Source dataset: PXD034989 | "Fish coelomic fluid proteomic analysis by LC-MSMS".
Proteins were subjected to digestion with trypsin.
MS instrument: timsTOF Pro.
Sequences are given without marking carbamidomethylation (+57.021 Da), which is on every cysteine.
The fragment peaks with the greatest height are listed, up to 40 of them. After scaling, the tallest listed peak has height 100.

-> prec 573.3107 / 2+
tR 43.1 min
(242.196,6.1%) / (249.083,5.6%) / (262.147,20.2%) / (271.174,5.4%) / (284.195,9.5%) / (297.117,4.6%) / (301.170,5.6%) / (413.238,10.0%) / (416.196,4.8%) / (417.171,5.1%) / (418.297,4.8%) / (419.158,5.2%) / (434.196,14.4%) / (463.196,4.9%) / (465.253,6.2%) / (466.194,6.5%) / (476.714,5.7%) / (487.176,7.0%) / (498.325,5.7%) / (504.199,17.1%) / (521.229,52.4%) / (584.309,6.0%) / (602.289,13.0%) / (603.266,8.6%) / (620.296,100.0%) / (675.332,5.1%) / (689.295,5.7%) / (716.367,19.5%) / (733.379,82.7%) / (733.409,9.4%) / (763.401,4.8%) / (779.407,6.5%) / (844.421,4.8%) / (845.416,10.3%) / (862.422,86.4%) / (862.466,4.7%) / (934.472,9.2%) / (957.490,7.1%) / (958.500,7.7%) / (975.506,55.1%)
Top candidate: AVLEIVSGDSR (confidence 99%)
Modified residues: none
Formula: C48H84N14O18
Precursor mass error: -1.7 ppm
Share of listed intensity explained: 75%
Protein: Fc receptor-like protein 5 (LOC116050848, A0A8D0DB36)
Location: 17-27
Measured neutral mass: 1144.607 Da
Order not fixed by the main ion series: A1-V2, G8-D9, S10-R11
Ions assigned:
(242.196,6.1%) ? / (249.083,5.6%) ? / (262.147,20.2%) y2 / (271.174,5.4%) ? / (284.195,9.5%) b3 / (297.117,4.6%) ? / (301.170,5.6%) ? / (413.238,10.0%) b4 / (416.196,4.8%) ? / (417.171,5.1%) y4-NH3 / (418.297,4.8%) ? / (419.158,5.2%) ? / (434.196,14.4%) y4 / (463.196,4.9%) ? / (465.253,6.2%) ? / (466.194,6.5%) ? / (476.714,5.7%) ? / (487.176,7.0%) ? / (498.325,5.7%) ? / (504.199,17.1%) y5-NH3 / (521.229,52.4%) y5 / (584.309,6.0%) ? / (602.289,13.0%) y6-H2O / (603.266,8.6%) y6-NH3 / (620.296,100.0%) y6 / (675.332,5.1%) ? / (689.295,5.7%) ? / (716.367,19.5%) ? / (733.379,82.7%) y7 / (733.409,9.4%) ? / (763.401,4.8%) ? / (779.407,6.5%) ? / (844.421,4.8%) ? / (845.416,10.3%) ? / (862.422,86.4%) y8 / (862.466,4.7%) ? / (934.472,9.2%) ? / (957.490,7.1%) y9-H2O / (958.500,7.7%) y9-H2O iso1 / (975.506,55.1%) y9